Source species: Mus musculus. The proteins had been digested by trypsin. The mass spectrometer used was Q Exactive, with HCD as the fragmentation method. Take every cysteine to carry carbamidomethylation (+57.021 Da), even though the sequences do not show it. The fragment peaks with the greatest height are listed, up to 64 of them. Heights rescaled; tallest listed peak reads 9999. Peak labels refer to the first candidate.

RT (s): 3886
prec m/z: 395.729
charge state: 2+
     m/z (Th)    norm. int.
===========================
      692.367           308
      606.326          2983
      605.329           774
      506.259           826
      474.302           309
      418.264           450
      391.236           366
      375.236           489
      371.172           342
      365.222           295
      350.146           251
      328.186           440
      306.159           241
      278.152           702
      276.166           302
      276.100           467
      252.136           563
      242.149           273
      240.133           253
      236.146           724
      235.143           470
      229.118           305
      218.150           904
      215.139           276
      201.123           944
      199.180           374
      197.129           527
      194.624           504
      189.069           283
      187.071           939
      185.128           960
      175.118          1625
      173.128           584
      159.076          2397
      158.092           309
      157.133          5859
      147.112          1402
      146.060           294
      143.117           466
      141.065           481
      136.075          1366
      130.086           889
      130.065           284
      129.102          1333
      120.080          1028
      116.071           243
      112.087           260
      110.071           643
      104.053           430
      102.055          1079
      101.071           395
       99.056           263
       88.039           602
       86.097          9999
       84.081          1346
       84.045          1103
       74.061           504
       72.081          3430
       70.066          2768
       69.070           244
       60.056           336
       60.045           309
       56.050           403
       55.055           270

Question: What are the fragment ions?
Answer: {"y1+ +K": 147.112, "y2+ +A": 218.150, "y4+ +SL": 418.264, "y6+ +GM": 606.326, "b2+ +AI": 185.128, "b3+ +G": 242.149, "y1-H2O+": 129.102, "y1-NH3+": 130.086, "y2-NH3+": 201.123, "a2+": 157.133, "int(GM)": 189.069, "int(GMS)": 276.100, "imm(S)": 60.045, "imm(K-NH3)": 84.081, "imm(L/I)": 86.097, "imm(M)": 104.053}

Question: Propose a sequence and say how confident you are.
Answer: {"AIGMSLAK": "confident"}

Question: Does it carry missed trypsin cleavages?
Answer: There are none.